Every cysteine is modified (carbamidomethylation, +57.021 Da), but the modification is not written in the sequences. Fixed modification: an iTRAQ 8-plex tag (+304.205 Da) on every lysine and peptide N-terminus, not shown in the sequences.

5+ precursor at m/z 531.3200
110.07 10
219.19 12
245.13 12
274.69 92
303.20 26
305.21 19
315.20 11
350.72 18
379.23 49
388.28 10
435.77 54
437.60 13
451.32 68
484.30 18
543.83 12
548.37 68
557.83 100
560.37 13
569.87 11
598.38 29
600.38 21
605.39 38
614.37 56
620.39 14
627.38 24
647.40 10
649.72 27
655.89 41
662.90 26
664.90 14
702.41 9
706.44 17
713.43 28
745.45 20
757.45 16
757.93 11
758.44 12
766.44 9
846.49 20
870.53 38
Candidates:
- TTIHLPFITADKTGPK 99%
PTMs: only the fixed ones; Molecular formula: C101[13C]21H202N29[15N]3O32; Calculated monoisotopic mass: 2651.5779 Da; Error: -5.4 ppm; Bond coverage: 13 of 15; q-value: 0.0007; Source protein: Chaperone protein dnaK (dnaK, A0T0H7); Organism: Phaeodactylum tricornutum
Peak labels:
110.07 10 imm H
219.19 12 ?
245.13 12 int. PF
274.69 92 y2++
303.20 26 y3++
305.21 19 cleaved tag
315.20 11 ?
350.72 18 ?
379.23 49 b4++
388.28 10 ?
435.77 54 b5++
437.60 13 ?
451.32 68 y1
484.30 18 b6++
543.83 12 ?
548.37 68 y2
557.83 100 b7++
560.37 13 ?
569.87 11 y5++
598.38 29 ?
600.38 21 ?
605.39 38 y3
614.37 56 b8++
620.39 14 b3
627.38 24 y6++
647.40 10 ?
649.72 27 b12+++
655.89 41 b9-H2O++
662.90 26 y7++
664.90 14 b9++
702.41 9 b14+++
706.44 17 y4
713.43 28 y8++
745.45 20 ?
757.45 16 b4
757.93 11 b11++
758.44 12 ?
766.44 9 ?
846.49 20 ?
870.53 38 b5

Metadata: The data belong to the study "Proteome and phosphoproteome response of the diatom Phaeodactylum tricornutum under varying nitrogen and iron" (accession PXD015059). The sample under study is from Phaeodactylum tricornutum. Recorded for this sample: material: cells. The protease used was trypsin. Instrument = LTQ Orbitrap Velos.